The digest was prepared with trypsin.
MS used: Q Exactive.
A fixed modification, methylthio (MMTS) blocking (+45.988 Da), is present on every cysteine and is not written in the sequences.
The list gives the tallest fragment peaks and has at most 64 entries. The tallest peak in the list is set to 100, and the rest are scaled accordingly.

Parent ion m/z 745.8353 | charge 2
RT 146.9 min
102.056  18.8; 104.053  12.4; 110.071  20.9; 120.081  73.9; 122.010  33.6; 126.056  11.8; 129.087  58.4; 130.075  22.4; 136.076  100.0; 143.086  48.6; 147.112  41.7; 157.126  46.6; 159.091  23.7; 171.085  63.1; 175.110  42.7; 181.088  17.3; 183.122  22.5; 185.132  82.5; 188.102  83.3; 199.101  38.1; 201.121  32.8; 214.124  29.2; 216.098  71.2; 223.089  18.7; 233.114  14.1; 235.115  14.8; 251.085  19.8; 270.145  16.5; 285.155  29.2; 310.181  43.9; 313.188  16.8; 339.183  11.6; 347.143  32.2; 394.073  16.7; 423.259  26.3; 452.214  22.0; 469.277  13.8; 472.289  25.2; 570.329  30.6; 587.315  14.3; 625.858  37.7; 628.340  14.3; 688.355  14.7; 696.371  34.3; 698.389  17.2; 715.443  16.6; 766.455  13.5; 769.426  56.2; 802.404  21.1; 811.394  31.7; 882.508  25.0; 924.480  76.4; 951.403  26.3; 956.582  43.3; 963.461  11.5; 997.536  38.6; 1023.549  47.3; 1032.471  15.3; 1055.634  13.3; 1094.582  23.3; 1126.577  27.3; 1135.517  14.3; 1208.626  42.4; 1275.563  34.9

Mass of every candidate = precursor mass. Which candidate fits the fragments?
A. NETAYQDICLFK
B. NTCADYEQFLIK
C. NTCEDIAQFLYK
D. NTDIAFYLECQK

Answer: C

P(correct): 99%
Peak identities: 147.112 is y1, 310.181 is y2, 423.259 is y3, 570.329 is y4, 698.389 is y5, 769.426 is y6, 882.508 is y7, 997.536 is y8, 1126.577 is y9, 1275.563 is y10, 216.098 is b2, 188.102 is a2, 313.188 is internal-IAQ, 394.073 is internal-CED, 102.056 is immonium E, 120.081 is immonium F, 136.076 is immonium Y